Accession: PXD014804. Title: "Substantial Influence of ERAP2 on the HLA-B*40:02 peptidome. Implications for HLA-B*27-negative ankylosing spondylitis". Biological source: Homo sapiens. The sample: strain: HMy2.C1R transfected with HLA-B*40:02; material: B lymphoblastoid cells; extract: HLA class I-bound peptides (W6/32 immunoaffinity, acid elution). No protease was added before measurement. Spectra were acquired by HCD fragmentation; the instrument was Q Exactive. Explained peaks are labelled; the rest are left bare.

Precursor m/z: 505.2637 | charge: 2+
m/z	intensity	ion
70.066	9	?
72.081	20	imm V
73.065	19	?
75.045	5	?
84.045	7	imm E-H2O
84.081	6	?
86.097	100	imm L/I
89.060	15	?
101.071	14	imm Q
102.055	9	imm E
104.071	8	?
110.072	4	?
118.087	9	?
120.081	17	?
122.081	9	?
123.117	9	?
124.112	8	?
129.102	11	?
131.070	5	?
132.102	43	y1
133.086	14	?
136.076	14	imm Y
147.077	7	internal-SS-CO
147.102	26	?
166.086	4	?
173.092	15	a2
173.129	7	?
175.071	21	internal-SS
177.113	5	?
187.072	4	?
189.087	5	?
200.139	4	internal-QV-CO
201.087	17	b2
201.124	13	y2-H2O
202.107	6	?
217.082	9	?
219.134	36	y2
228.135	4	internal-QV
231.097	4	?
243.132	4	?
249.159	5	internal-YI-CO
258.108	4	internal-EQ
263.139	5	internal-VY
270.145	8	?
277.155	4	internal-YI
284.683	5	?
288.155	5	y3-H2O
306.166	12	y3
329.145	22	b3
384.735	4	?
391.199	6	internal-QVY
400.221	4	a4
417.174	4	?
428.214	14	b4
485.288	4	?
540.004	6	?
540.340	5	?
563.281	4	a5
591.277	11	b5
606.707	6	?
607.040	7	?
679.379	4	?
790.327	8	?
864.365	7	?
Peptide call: AEQVYISSL
ID confidence: secure, 99%
Cleavages seen: 7 of 8 | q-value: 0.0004 | From protein: 26S proteasome non-ATPase regulatory subunit 14 (PSMD14, O00487) | Taxon: Homo sapiens | Order not shown by the fragments: A1-E2